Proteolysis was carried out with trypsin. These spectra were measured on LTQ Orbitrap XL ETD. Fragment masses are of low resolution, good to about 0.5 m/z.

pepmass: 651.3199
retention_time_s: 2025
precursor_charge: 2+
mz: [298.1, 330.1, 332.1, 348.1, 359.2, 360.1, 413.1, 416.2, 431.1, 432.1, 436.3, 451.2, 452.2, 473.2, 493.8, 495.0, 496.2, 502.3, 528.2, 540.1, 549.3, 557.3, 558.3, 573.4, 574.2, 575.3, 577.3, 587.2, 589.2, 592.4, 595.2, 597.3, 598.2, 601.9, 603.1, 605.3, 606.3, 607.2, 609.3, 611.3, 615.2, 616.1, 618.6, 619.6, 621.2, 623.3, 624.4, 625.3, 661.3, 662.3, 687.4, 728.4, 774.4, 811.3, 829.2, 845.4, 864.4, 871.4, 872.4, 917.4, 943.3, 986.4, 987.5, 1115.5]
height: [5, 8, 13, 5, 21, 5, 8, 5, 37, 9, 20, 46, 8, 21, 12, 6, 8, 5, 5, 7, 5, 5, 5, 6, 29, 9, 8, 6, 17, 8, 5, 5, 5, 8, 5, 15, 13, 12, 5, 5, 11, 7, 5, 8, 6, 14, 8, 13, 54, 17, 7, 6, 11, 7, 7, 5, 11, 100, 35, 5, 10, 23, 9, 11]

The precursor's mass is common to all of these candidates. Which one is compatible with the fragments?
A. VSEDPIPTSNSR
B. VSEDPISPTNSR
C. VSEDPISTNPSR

(C)

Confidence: very strong, 99%
Fragment annotation:
mz,ion
871.4,y8+
661.3,y6+
431.1,b4+
872.4,y8+ isotope
574.2,y5+
986.4,y9+
473.2,y4+
359.2,y3+
436.3,y8++
662.3,y6+ isotope
623.3,b6-H2O+
493.8,y9++
1115.5,y10+
774.4,y7+
943.3,b9+
987.5,y9+ isotope
432.1,b4+ isotope
575.3,y5+ isotope
601.9,y11++
413.1,b4-H2O+
829.2,b8+
811.3,b8-H2O+
728.4,b7+
298.1,b3-H2O+
528.2,b5+
557.3,y5-NH3+
360.1,y3+ isotope